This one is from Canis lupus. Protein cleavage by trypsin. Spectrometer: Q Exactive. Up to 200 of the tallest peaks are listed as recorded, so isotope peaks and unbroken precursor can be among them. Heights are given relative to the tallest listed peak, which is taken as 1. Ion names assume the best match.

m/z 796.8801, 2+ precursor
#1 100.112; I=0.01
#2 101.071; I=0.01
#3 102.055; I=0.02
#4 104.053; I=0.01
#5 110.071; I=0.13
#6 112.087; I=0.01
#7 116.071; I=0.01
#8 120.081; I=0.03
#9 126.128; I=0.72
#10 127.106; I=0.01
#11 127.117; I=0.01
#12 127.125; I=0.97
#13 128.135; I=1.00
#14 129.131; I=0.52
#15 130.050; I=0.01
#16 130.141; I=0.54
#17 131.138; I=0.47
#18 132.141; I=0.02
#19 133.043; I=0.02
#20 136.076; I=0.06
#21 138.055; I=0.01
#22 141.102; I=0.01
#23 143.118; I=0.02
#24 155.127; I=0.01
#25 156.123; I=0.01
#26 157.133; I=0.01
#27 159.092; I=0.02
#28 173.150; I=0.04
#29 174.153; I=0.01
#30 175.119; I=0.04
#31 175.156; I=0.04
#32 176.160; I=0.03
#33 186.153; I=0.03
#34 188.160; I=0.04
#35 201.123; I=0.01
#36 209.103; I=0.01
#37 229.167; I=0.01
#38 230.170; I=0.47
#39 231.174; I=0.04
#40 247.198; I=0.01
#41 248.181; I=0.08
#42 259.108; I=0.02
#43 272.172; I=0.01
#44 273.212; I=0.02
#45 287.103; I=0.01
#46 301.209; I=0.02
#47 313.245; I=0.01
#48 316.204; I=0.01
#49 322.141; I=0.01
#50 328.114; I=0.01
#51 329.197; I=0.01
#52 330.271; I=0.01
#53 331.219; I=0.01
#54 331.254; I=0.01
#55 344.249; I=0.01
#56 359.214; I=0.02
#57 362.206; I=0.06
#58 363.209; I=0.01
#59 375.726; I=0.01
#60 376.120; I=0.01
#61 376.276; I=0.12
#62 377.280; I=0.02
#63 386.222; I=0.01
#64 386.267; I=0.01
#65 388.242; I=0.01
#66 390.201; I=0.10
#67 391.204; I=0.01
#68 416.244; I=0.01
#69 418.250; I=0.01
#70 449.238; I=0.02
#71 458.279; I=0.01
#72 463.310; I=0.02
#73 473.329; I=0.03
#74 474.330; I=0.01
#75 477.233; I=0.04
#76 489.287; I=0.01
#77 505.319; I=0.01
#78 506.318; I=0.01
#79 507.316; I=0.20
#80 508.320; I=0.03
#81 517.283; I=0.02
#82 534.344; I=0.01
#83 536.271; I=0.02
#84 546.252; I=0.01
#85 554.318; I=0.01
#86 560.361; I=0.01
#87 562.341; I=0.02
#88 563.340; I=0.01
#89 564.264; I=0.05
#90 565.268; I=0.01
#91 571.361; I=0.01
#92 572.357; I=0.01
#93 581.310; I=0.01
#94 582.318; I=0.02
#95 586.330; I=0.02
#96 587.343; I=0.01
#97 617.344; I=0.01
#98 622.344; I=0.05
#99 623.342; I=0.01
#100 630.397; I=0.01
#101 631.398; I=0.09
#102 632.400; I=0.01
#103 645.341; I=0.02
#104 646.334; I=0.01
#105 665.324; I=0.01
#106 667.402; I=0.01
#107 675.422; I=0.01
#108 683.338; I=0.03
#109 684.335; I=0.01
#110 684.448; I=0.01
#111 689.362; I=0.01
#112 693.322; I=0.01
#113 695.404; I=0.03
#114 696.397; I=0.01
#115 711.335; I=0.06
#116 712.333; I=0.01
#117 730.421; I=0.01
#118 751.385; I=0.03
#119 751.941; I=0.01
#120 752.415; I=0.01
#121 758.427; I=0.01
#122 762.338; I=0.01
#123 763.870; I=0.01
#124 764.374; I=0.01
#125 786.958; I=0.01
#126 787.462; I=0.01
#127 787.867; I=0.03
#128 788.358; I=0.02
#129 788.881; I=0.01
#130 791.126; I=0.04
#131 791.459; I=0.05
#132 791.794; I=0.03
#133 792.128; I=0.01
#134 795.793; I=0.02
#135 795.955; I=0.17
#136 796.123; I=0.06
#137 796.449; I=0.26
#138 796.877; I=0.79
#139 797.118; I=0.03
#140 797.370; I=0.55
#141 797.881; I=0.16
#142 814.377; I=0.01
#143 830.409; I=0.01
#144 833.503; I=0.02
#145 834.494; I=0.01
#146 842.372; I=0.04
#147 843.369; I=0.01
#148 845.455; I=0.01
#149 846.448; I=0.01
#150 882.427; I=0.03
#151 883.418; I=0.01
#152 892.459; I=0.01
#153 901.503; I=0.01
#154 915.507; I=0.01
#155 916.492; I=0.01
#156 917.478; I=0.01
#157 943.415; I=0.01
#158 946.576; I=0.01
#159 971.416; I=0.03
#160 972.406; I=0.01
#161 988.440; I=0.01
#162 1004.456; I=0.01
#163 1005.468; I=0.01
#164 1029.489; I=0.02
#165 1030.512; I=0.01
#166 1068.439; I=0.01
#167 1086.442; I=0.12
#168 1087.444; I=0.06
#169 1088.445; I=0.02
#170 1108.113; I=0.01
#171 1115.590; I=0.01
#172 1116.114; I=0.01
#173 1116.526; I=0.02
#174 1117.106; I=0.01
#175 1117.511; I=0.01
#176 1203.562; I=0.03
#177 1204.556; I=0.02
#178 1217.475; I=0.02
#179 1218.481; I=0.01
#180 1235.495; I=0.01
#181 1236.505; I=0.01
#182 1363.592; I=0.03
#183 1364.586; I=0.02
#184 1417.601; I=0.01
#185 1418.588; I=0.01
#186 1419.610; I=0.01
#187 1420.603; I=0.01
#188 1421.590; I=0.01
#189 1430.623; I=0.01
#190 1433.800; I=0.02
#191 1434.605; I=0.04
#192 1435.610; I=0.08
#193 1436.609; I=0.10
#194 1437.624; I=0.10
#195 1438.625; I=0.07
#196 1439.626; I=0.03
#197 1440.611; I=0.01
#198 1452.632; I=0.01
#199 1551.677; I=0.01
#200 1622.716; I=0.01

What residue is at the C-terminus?
K, lysine.

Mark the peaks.
102.055: E immonium
104.053: M immonium
120.081: F immonium
126.128: tag reporter
127.125: tag reporter
128.135: tag reporter
129.131: tag reporter
130.141: tag reporter
131.138: tag reporter
132.141: tag reporter isotope
133.043: C(cam) immonium
230.170: cleaved tag
231.174: cleaved tag isotope
322.141: SSF internal
362.206: a1
363.209: a1 isotope
376.120: MEN(deam) internal
376.276: y1
377.280: y1 isotope
390.201: b1
391.204: b1 isotope
449.238: a2
477.233: b2
507.316: y2
508.320: y2 isotope
536.271: a3
546.252: b3-H2O
564.264: b3
565.268: b3 isotope
622.344: y3
623.342: y3 isotope
683.338: a4
684.335: a4 isotope
693.322: b4-H2O
711.335: b4
712.333: b4 isotope
751.385: y4
787.867: p-H2O++
788.358: p-NH3++
796.877: p++
814.377: a5
842.372: b5
843.369: b5 isotope
882.427: y5
943.415: a6
971.416: b6
1029.489: y6
1068.439: b7-H2O
1086.442: b7
1087.444: b7 isotope
1088.445: b7 2nd isotope
1116.526: y7
1203.562: y8
1204.556: y8 isotope
1217.475: b8
1218.481: b8 isotope

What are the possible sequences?
(tmt)-C(cam)SSFMEN(deam)MK(tmt)
Confidence in the match: 0.99

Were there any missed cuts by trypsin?
None were missed.